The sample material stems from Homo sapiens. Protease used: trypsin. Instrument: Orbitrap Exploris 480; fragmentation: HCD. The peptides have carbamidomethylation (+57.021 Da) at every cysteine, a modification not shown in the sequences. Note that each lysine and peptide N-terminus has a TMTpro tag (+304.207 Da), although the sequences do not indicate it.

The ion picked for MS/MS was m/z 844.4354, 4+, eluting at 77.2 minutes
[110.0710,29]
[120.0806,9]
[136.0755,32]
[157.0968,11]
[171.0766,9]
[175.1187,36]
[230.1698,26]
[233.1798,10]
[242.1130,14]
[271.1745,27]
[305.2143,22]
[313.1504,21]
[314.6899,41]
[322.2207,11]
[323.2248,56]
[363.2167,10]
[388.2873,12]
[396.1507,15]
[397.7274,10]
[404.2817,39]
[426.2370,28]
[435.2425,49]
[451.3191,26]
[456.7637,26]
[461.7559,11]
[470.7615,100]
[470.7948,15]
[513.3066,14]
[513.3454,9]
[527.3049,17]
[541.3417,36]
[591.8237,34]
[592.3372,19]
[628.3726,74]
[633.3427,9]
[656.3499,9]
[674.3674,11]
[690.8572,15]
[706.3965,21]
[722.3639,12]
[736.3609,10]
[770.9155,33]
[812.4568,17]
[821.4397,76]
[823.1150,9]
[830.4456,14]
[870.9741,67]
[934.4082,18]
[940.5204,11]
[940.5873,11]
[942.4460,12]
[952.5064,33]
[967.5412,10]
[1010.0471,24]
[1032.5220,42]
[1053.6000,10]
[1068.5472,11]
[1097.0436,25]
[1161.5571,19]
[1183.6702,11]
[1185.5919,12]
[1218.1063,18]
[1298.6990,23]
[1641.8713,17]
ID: VHSPSGALEECYVTEIDQDKYAVR [0.99]
Mods: only the fixed ones
Chemical formula: C135[13C]14H234N34[15N]4O48S
Theoretical neutral mass: 3373.7110 Da
Share of listed intensity explained: 75%
Backbone bonds with an ion: 19 of 23
Source protein: Filamin-A (FLNA, P21333)
Species: Homo sapiens
Measured neutral mass: 3373.712 Da
Annotated peaks:
mz,ion
175.1187,y1
940.5873,y5
470.7948,y5²⁺
1183.6702,y7
592.3372,y7²⁺
1298.6990,y8
706.3965,y9²⁺
770.9155,y10²⁺
1641.8713,y11
821.4397,y11²⁺
870.9741,y12²⁺
952.5064,y13²⁺
1032.5220,y14²⁺
1097.0436,y15²⁺
1161.5571,y16²⁺
1218.1063,y17²⁺
404.2817,b1
541.3417,b2
271.1745,b2²⁺
628.3726,b3
314.6899,b3²⁺
363.2167,b4²⁺
812.4568,b5
435.2425,b6²⁺
940.5204,b7
470.7615,b7²⁺
1053.6000,b8
527.3049,b8²⁺
591.8237,b9²⁺
656.3499,b10²⁺
736.3609,b11²⁺
397.7274,b5-H2O²⁺
426.2370,b6-H2O²⁺
461.7559,b7-H2O²⁺
513.3454,a2
242.1130,int. PSG
313.1504,int. PSGA
110.0710,imm(H)
136.0755,imm(Y)
305.2143,intact tag